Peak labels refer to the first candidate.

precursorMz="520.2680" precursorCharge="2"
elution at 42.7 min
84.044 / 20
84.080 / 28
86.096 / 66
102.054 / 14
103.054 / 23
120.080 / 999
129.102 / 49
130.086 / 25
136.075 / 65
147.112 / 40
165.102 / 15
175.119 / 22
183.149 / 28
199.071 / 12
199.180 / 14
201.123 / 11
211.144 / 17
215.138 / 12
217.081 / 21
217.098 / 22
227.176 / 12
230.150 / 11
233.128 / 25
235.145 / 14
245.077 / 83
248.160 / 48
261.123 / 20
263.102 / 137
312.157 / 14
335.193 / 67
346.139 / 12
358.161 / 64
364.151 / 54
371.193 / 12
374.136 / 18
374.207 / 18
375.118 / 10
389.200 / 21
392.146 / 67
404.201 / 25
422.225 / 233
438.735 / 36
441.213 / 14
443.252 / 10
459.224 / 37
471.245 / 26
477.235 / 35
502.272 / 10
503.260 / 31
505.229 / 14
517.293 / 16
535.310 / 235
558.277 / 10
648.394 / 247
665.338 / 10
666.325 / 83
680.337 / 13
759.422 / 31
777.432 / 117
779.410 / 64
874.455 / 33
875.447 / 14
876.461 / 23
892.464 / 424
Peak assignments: 84.044 Imm-E-H2O, 84.080 Imm-K-NH3, 86.096 Imm-L/I, 102.054 Imm-E, 120.080 Imm-F, 129.102 y1-H2O, 130.086 y1-NH3, 147.112 y1, 199.180 internal II-CO, 201.123 internal IS, 217.081 internal N(+0.98)E-CO, 227.176 internal II, 230.150 y2-H2O, 245.077 internal N(+0.98)E, 248.160 y2, 263.102 b2, 335.193 y3, 358.161 internal N(+0.98)EI, 364.151 a3, 374.136 b3-H2O, 375.118 b3-NH3, 389.200 internal ISST, 392.146 b3, 422.225 y4, 443.252 internal EIIS, 471.245 internal N(+0.98)EII, 477.235 a4, 505.229 b4, 517.293 y5-H2O, 535.310 y5, 648.394 y6, 759.422 y7-H2O, 777.432 y7, 874.455 y8-H2O, 892.464 y8
Putative IDs:
1. FN(+0.98)EIISSTK, probability 99%
Precursor error: -1.8 ppm; Explained intensity: 82%; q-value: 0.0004; Observed mass: 1038.521 Da

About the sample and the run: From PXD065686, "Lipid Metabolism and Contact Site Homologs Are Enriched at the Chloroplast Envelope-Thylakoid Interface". Sample: Lathyrus oleraceus. Digest: trypsin. These spectra were measured on Orbitrap Eclipse.